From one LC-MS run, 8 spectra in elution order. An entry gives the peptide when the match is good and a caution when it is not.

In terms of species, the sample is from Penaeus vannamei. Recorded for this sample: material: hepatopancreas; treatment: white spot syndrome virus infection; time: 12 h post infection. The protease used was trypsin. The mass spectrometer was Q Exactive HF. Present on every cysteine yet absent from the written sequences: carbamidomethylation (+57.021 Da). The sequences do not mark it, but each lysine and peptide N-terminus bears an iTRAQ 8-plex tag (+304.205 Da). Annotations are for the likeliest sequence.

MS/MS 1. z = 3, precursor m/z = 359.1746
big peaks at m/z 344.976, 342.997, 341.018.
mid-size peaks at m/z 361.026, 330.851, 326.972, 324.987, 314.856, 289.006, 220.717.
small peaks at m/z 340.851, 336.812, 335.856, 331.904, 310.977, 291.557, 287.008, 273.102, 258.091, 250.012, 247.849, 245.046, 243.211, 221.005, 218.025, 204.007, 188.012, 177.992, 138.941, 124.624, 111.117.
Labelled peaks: none made
Matches: no peptide assigned

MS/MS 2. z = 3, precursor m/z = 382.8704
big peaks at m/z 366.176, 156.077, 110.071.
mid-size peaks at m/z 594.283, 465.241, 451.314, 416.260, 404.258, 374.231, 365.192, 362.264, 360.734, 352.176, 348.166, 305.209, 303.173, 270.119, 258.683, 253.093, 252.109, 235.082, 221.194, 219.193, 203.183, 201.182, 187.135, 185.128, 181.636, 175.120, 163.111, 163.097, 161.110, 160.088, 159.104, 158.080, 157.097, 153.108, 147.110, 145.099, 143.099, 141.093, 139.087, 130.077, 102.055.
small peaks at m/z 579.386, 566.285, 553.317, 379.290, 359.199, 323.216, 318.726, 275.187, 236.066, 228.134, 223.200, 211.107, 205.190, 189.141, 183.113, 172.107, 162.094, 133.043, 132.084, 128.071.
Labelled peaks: 102.055 immonium E, 110.071 immonium H, 133.043 immonium C(cam), 175.120 y1, 303.173 y3, 305.209 whole tag, 366.176 b3++, 416.260 y4, 465.241 b1, 553.317 y5, 566.285 a2, 594.283 b2
Matches:
1) CEHLAGR, 0.55

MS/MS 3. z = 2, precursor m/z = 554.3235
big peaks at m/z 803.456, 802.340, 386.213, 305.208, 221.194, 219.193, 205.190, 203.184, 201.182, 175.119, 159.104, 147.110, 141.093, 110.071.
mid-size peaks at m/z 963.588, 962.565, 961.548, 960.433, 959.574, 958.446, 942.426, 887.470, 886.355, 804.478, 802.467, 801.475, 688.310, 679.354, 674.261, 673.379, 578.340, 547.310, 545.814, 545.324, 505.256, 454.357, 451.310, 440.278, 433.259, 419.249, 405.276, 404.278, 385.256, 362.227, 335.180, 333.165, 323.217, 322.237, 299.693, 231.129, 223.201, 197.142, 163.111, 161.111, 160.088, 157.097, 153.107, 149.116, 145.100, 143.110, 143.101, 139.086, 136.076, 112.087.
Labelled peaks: none made
Matches: no reliable match

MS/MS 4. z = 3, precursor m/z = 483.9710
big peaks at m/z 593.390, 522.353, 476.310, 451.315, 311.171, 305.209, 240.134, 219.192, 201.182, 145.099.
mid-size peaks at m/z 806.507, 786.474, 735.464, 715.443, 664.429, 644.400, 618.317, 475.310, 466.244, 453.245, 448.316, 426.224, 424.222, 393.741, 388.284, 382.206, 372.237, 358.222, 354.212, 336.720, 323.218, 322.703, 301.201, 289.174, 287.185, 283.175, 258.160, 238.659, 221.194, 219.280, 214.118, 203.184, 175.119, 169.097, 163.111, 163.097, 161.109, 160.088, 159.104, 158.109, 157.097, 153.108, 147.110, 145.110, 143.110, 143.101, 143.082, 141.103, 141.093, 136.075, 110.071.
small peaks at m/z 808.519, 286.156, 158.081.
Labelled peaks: none made
Matches: no peptide assigned

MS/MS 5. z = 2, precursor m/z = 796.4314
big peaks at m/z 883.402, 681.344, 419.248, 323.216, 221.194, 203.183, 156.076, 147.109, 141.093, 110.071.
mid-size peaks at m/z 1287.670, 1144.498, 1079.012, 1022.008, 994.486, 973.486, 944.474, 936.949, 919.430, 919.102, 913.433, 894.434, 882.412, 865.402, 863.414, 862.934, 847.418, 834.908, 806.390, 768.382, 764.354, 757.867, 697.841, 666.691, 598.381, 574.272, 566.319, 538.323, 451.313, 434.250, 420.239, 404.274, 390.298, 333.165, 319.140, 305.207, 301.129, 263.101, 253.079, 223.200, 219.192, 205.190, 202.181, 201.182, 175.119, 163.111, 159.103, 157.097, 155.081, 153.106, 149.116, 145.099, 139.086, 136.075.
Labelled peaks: 305.207 whole tag, 434.250 b1, 451.313 y1, 598.381 y2, 847.418 b5, 994.486 b6
Matches:
1) ENANNFFK, 0.45

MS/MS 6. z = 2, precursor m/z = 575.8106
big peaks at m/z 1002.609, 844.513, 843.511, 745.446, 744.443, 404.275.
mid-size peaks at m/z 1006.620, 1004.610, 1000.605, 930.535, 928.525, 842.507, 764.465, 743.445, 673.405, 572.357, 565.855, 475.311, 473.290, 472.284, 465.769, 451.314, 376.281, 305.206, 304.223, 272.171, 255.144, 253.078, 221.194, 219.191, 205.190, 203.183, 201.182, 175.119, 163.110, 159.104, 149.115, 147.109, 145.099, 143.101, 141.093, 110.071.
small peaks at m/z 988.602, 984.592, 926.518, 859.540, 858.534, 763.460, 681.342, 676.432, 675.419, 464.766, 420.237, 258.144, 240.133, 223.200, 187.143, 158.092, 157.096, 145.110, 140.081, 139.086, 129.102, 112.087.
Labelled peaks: none made
Matches: none found

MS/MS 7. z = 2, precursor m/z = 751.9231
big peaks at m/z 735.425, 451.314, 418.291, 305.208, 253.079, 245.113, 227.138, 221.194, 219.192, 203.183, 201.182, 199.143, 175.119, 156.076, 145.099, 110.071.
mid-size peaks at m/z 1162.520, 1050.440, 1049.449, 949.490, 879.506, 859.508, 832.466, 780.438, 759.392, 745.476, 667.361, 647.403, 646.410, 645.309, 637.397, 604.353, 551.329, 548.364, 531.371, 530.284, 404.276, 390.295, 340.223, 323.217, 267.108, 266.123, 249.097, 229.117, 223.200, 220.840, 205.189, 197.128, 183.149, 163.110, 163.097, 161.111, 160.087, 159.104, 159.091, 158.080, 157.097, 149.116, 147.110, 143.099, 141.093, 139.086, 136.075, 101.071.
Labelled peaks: none made
Matches: no reliable match

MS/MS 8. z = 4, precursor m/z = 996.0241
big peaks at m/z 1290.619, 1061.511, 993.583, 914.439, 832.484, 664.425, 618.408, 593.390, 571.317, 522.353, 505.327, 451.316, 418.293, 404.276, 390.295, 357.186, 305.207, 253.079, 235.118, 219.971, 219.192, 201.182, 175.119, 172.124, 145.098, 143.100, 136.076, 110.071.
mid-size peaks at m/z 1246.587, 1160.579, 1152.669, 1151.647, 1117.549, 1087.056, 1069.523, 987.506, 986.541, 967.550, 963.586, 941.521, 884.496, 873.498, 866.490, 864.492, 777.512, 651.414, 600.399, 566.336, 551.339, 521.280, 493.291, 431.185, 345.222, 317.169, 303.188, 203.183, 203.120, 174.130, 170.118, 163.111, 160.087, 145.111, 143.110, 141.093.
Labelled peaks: 110.071 immonium H, 136.076 immonium Y, 390.295 a1, 418.293 b1, 451.316 y1, 505.327 b2, 522.353 y2, 593.390 y3, 600.399 b3-H2O, 618.408 b3, 664.425 y4, 777.512 y5, 963.586 b6, 993.583 y7, 1087.056 y17++, 1151.647 b8
Matches:
1) LSLPTFTSPFGENLPHTVCVGEYHSELAAAK, 0.90
Calculated mass: 3980.0603 Da